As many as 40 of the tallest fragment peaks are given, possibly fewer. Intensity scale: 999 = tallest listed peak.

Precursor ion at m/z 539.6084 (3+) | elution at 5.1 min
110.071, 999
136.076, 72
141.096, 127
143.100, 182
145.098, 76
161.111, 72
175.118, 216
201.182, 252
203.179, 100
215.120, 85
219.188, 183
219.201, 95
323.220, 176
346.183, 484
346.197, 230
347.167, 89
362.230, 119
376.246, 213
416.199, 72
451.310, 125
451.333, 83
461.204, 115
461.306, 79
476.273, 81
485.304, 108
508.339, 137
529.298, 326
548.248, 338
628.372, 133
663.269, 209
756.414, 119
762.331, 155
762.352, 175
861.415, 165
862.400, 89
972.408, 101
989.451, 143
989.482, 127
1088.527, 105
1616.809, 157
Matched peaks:
175.118  y1 +R
347.167  y3 +GD
461.204  y4 +N
548.248  y5 +S
663.269  y6 +D
762.331  y7 +V
861.415  y8 +V
989.451  y9 +Q
1088.527  y10 +V
376.246  b1 +(itraq8)-A
529.298  b2 +H(ox)
628.372  b3 +V
756.414  b4 +Q
110.071  immonium H
Best match: (itraq8)-AH(ox)VQVVDSNGDR
ID confidence: 90%
Theoretical neutral mass: 1615.8221 Da; Error: -11.6 ppm; Share of listed intensity explained: 48%; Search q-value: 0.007; Order not fixed by the main ion series: G10-D11

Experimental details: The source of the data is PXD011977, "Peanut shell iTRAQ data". The sample was taken from Arachis hypogaea. The protein sample was treated with trypsin for digestion. Spectra from TripleTOF 5600.